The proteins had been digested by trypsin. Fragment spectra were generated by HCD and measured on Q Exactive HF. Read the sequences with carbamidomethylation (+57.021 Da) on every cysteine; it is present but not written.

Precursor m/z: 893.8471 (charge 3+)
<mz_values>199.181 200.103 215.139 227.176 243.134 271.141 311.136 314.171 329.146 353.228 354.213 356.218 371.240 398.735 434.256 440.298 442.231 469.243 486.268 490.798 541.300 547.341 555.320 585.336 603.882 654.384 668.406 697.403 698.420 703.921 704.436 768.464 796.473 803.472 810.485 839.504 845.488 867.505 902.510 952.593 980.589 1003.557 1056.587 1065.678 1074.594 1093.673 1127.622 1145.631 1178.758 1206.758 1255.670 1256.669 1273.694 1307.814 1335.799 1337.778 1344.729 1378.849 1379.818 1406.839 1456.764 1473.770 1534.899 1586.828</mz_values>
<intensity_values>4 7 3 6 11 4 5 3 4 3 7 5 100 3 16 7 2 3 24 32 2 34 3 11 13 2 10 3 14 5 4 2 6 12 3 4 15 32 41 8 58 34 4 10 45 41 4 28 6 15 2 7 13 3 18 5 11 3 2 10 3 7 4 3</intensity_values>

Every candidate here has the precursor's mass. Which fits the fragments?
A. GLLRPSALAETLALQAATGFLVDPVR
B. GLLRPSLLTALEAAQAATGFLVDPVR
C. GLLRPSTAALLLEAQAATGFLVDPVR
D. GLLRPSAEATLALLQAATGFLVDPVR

(C)
Per candidate, the matched b and y ions number 16 for A, 18 for B, 29 for C and 16 for D.

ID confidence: 99%
Ions assigned: internal-LL-CO 199.181, internal-AQ 200.103, internal-LE-CO 215.139, internal-LL 227.176, internal-LE 243.134, internal-AQA 271.141, internal-EAQ-H2O 311.136, internal-LEA 314.171, internal-EAQ 329.146, y3-H2O 353.228, y3-NH3 354.213, internal-LLE 356.218, y3 371.240, b8²⁺ 398.735, b9²⁺ 434.256, b4 440.298, internal-LEAQ 442.231, y4-NH3 469.243, y4 486.268, b10²⁺ 490.798, internal-PSTAAL 541.300, b11²⁺ 547.341, y5 585.336, b12²⁺ 603.882, b13²⁺ 668.406, y6 698.420, b14²⁺ 703.921, b8 796.473, b16²⁺ 803.472, y7 845.488, b9 867.505, y8 902.510, a10 952.593, b10 980.589, y9 1003.557, y10-H2O 1056.587, a11 1065.678, y10 1074.594, b11 1093.673, y11-H2O 1127.622, y11 1145.631, a12 1178.758, b12 1206.758, y12-H2O 1255.670, y12-NH3 1256.669, y12 1273.694, b13 1335.799, y13 1344.729, a14 1378.849, b14 1406.839, y14 1473.770, b15 1534.899